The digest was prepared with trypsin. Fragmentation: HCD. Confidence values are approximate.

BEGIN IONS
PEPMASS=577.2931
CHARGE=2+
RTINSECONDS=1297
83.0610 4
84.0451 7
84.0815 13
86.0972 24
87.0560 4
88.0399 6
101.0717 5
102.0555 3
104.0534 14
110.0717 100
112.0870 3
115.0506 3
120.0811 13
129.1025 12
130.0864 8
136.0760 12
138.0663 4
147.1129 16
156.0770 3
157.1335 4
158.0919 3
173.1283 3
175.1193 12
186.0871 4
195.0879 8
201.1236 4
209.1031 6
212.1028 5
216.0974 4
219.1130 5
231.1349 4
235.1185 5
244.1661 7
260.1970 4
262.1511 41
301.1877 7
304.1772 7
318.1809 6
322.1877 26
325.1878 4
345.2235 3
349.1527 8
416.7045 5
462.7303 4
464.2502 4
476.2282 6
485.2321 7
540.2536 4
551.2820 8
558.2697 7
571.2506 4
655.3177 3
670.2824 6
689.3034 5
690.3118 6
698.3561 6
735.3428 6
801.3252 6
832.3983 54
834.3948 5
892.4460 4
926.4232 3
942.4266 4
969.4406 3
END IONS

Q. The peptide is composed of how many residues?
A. Number of residues: 10.

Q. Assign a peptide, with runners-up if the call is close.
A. LAHPNLMDSR, 99%

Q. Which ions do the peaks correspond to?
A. 86.0972: imm L/I, 87.0560: imm N, 88.0399: imm D, 104.0534: imm M, 110.0717: imm H, 112.0870: imm R-NH3, 157.1335: a2, 158.0919: y1-NH3, 175.1193: y1, 209.1031: internal AH, 212.1028: internal PN, 235.1185: internal HP, 262.1511: y2, 304.1772: b3-H2O, 322.1877: b3, 325.1878: internal PNL, 416.7045: y7++, 476.2282: y8-H2O++, 485.2321: y8++, 571.2506: internal PNLMD, 735.3428: y6, 832.3983: y7
Looks chimeric with: HGYSLMVTADHGNAEK (3+), giving 147.1129: y1, 195.0879: b2, 558.2697: b5, 655.3177: y6, 689.3034: b6, 942.4266: y9